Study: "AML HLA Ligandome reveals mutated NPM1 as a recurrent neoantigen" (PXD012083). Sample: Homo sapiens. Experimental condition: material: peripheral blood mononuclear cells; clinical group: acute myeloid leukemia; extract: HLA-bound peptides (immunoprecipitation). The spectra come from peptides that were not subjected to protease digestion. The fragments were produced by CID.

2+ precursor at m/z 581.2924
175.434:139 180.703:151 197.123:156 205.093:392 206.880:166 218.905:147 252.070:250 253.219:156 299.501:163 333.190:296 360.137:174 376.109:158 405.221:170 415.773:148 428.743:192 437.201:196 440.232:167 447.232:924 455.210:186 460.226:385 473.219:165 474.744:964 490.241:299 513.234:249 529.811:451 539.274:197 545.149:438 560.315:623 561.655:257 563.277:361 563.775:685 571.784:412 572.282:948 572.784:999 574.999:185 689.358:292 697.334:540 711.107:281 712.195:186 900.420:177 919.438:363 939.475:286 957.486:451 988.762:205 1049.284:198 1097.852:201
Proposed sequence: ELTEEINKW [99%]
Modified residues: none
Monoisotopic mass: 1160.5714 Da
Share of listed intensity explained: 46%
Cleavages seen: 6 of 8
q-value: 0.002
From protein: Hyaluronan mediated motility receptor (HMMR, O75330)
Taxon: Homo sapiens
Measured neutral mass: 1160.570 Da
Order taken from the database: E1-L2, T3-E4
Peak annotations:
205.093,y1
333.190,y2
447.232,y3
560.315,y4
689.358,y5
919.438,y7
460.226,y7++
473.219,b4
957.486,b8
455.210,b4-H2O
697.334,b6-H2O
939.475,b8-H2O
572.282,precursor-H2O++
360.137,TEE internal
572.784,precursor-H2O++ isotope